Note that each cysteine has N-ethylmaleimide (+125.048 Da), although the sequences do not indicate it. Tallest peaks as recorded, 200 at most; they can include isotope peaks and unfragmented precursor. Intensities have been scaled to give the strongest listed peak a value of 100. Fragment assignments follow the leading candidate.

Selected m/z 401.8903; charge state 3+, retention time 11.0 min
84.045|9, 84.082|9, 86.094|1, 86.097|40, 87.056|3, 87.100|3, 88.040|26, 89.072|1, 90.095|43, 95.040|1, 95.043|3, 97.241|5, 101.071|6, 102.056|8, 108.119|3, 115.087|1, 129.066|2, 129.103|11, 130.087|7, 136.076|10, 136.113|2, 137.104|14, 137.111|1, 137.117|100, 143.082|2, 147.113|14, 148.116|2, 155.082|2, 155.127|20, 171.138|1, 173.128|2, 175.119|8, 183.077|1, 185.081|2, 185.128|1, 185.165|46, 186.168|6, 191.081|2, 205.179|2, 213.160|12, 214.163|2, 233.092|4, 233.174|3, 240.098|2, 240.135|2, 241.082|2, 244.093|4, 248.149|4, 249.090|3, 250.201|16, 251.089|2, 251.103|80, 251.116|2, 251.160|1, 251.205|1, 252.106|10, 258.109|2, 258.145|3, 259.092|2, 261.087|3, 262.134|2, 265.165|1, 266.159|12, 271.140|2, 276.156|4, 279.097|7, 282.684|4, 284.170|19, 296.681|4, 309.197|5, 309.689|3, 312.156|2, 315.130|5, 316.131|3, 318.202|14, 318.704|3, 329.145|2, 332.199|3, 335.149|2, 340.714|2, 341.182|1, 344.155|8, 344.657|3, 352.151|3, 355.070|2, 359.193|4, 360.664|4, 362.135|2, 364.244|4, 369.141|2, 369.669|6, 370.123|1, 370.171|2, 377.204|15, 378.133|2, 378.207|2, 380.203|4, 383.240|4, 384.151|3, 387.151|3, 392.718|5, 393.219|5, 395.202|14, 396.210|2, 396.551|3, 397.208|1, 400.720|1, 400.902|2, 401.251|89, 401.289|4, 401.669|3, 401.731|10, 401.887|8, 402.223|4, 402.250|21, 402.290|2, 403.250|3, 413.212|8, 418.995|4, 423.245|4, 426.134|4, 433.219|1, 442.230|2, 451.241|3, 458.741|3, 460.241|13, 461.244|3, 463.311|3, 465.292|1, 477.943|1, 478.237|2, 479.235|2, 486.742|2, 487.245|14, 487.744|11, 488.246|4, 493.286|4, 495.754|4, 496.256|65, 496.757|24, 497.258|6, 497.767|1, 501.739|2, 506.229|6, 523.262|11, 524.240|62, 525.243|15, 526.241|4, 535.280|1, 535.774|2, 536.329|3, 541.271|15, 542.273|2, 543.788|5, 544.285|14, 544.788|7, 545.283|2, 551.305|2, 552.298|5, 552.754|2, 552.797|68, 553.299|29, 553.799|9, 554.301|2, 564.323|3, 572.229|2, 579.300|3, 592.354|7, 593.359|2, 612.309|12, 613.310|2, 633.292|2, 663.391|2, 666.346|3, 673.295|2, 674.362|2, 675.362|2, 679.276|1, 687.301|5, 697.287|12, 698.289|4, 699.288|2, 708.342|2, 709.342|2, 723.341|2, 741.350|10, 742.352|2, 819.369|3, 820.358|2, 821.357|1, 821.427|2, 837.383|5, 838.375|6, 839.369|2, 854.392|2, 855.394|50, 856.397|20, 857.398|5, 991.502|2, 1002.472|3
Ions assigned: 155.127 y1 +K[+8.0142], 284.170 y2 +E, 413.212 y3 +E, 541.271 y4 +Q, 271.140 y4(2+), 612.309 y5 +A, 741.350 y6 +E, 855.394 y7 +N, 991.502 y8 +K[+8.0142], 496.256 y8(2+), 552.797 y9(2+) +L, 213.160 b2 +VL, 463.311 b4 +K[+8.0142]N, 592.354 b5 +E, 296.681 b5(2+), 663.391 b6 +A, 332.199 b6(2+), 137.117 y1-18, 266.159 y2-18, 395.202 y3-18, 523.262 y4-18, 524.240 y4-17, 262.134 y4-18(2+), 723.341 y6-18, 837.383 y7-18, 838.375 y7-17, 487.245 y8-18(2+), 543.788 y9-18(2+), 544.285 y9-17(2+), 185.165 a2, 401.887 prec(3+), 240.098 int QE-18, 241.082 int EE-18, 244.093 int NE, 250.201 int LK[+8.0142], 251.160 int K[+8.0142]N, 258.109 int QE, 259.092 int EE, 315.130 int NEA, 329.145 int EAQ, 364.244 int LK[+8.0142]N, 369.141 int QEE-18, 380.203 int K[+8.0142]NE, 387.151 int QEE, 451.241 int K[+8.0142]NEA, 493.286 int LK[+8.0142]NE, 84.045 imm E-18, 86.097 imm L/I, 87.056 imm N, 101.071 imm Q, 102.056 imm E, 87.100 imm L/I 13C, 186.168 a2 13C, 214.163 b2 13C, 402.223 prec(3+) 13C, 487.744 y8-18(2+) 13C, 488.246 y8-18(2+) 13C2, 496.757 y8(2+) 13C, 497.258 y8(2+) 13C2, 525.243 y4-17 13C, 542.273 y4 13C, 544.788 y9-17(2+) 13C, 553.299 y9(2+) 13C, 553.799 y9(2+) 13C2, 554.301 y9(2+) 13C3, 593.359 b5 13C, 613.310 y5 13C, 742.352 y6 13C, 856.397 y7 13C, 857.398 y7 13C2
Candidates:
  VLK[+8.0142]NEAQEEK[+8.0142], probability 99%
Share of listed intensity explained: 56% | Backbone bonds with an ion: 9 of 9 | Source protein: T-complex protein 1 subunit beta (CCT2, Q9W392) | Taxon: Drosophila melanogaster | Precursor neutral mass: 1202.649 Da | Residues whose order the peaks leave open: none

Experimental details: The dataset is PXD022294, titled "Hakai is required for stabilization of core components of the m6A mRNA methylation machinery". This one is from Drosophila melanogaster. Recorded for this sample: strain: S2R+; material: cells; silac mix: Hakai knockdown (heavy) vs lacZ control knockdown (light), forward. Digest: trypsin. Acquisition details: instrument Q Exactive Plus, fragmentation HCD.